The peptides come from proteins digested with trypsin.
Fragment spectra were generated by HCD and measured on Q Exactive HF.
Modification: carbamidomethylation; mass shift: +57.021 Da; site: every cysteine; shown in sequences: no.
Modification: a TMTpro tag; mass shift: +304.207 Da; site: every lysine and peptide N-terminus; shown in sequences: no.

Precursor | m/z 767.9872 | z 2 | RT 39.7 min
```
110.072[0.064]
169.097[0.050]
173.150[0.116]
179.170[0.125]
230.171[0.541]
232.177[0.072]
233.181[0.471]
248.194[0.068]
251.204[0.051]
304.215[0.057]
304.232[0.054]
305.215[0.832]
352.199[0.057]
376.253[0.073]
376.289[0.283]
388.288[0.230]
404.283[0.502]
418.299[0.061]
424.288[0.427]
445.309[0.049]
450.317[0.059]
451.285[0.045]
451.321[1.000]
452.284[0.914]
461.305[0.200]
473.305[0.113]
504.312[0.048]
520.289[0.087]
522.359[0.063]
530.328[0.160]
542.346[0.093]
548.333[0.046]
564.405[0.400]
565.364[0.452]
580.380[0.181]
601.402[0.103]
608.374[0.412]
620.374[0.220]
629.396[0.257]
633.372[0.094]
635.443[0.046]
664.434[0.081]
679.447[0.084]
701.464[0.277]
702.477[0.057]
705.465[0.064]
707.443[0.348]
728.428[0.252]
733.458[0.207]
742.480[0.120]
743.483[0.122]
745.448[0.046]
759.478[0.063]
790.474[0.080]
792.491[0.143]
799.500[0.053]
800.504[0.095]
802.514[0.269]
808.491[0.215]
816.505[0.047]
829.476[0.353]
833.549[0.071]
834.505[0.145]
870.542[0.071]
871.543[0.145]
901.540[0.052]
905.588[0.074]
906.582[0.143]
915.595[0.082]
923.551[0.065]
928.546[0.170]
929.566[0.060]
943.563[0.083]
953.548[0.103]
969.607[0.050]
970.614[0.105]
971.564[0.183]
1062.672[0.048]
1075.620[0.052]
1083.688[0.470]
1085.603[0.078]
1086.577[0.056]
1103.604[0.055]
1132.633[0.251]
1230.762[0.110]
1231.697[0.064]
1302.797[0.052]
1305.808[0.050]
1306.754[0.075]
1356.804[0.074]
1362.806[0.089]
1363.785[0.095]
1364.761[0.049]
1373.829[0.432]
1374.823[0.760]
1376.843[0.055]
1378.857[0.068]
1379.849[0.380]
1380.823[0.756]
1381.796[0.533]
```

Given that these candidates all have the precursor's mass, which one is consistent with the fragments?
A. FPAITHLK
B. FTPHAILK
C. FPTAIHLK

A
The number of matched b and y ions is 12 for A, 6 for B and 8 for C.

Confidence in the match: 99%
Matched peaks: 451.321 -> y1, 564.405 -> y2, 701.464 -> y3, 802.514 -> y4, 915.595 -> y5, 1083.688 -> y7, 542.346 -> y7 2+, 452.284 -> b1, 620.374 -> b3, 733.458 -> b4, 834.505 -> b5, 971.564 -> b6, 969.607 -> y6-NH3, 953.548 -> b6-H2O, 424.288 -> a1, 705.465 -> a4, 759.478 -> prec-NH3 2+, 352.199 -> internal ITH, 520.289 -> internal PAITH, 633.372 -> internal PAITHL, 110.072 -> imm. H, 305.215 -> intact tag
Probable co-eluting peptide: VGFVTYNK (2+, m/z 768.46): 461.305 -> b2, 565.364 -> y2, 608.374 -> b3, 707.443 -> b4, 728.428 -> y3, 808.491 -> b5, 829.476 -> y4, 928.546 -> y5, 1085.603 -> b7, 1132.633 -> y7